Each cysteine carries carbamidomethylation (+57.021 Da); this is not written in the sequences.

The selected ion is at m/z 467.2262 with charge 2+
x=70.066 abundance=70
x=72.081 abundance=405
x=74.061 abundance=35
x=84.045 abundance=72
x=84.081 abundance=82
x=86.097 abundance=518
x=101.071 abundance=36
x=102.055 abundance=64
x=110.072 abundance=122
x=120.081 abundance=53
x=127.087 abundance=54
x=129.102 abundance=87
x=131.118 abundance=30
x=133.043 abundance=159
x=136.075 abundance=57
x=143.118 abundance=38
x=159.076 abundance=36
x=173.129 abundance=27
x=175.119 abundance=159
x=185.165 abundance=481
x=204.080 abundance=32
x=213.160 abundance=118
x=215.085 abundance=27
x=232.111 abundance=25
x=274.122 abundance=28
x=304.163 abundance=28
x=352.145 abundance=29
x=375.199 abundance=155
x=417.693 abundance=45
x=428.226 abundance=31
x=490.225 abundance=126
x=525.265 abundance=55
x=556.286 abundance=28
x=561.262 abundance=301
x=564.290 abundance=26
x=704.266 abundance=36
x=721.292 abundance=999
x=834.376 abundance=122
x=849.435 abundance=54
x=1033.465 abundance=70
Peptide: VLCADAER
Probability correct: 99%
Chemical formula: C37H64N12O14S; Monoisotopic mass: 932.4386 Da; Error: -0.8 ppm; Matched intensity: 78%; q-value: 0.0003; Observed mass: 932.438 Da
Peak annotations:
175.12,y1
304.16,y2
375.20,y3
490.23,y4
561.26,y5
721.29,y6
834.38,y7
417.69,y7^2
213.16,b2
704.27,y6-17
352.15,y6-18^2
185.17,a2
274.12,internal LC
72.08,imm(V)
84.05,imm(E-18)
86.10,imm(L/I)
102.06,imm(E)
133.04,imm(C(cam))

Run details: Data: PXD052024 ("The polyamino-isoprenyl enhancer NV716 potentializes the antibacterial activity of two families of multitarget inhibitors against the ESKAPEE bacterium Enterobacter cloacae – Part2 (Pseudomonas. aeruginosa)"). Taxonomy: Pseudomonas aeruginosa BWHPSA046. Sample conditions: strain: PAO1; material: total cell lysate; extract: streptavidin enrichment of desthiobiotin-clicked proteins. Digestion protease: trypsin. Source instrument: Q Exactive Plus. Multiply charged fragments may be listed at their singly charged m/z, since the data were charge-deconvoluted.